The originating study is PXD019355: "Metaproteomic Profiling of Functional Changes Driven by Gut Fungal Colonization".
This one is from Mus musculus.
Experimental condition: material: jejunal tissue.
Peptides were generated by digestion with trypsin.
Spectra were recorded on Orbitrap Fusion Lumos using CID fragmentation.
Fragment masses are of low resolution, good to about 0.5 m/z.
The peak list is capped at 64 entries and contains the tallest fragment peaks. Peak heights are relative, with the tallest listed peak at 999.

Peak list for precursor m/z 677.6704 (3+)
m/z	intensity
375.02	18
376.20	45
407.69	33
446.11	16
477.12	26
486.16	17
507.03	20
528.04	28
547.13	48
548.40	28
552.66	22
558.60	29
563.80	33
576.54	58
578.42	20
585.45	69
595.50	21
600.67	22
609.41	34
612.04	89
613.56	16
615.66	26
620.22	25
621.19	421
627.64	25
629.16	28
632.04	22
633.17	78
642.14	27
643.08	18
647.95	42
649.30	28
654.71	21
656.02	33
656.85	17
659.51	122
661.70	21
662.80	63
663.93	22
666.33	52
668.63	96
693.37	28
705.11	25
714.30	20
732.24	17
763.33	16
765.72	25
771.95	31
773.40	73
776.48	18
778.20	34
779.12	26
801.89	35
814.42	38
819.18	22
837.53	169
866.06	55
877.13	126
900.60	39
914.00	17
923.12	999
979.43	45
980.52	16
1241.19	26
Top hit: [+229.1629]-IYVDAVINHMC[+57.0215]GAGNPA (confidence 99%)
Precursor mass error: -1.1 ppm; Matched intensity: 48%; Bond coverage: 6 of 16; Observed mass: 2029.989 Da; Cleavage: one end was not made by the enzyme
Matched peaks:
375.02	18	?
376.20	45	?
407.69	33	?
446.11	16	?
477.12	26	?
486.16	17	?
507.03	20	?
528.04	28	?
547.13	48	?
548.40	28	?
552.66	22	?
558.60	29	?
563.80	33	?
576.54	58	?
578.42	20	?
585.45	69	?
595.50	21	?
600.67	22	?
609.41	34	?
612.04	89	y12-H2O++ or y12-NH3++
613.56	16	?
615.66	26	?
620.22	25	?
621.19	421	y12++
627.64	25	?
629.16	28	?
632.04	22	?
633.17	78	?
642.14	27	?
643.08	18	?
647.95	42	?
649.30	28	?
654.71	21	?
656.02	33	?
656.85	17	?
659.51	122	?
661.70	21	?
662.80	63	?
663.93	22	?
666.33	52	?
668.63	96	?
693.37	28	b10++
705.11	25	?
714.30	20	?
732.24	17	?
763.33	16	?
765.72	25	?
771.95	31	?
773.40	73	?
776.48	18	?
778.20	34	?
779.12	26	?
801.89	35	b12++
814.42	38	?
819.18	22	?
837.53	169	b13++
866.06	55	b14++
877.13	126	?
900.60	39	?
914.00	17	?
923.12	999	b15++
979.43	45	?
980.52	16	?
1241.19	26	?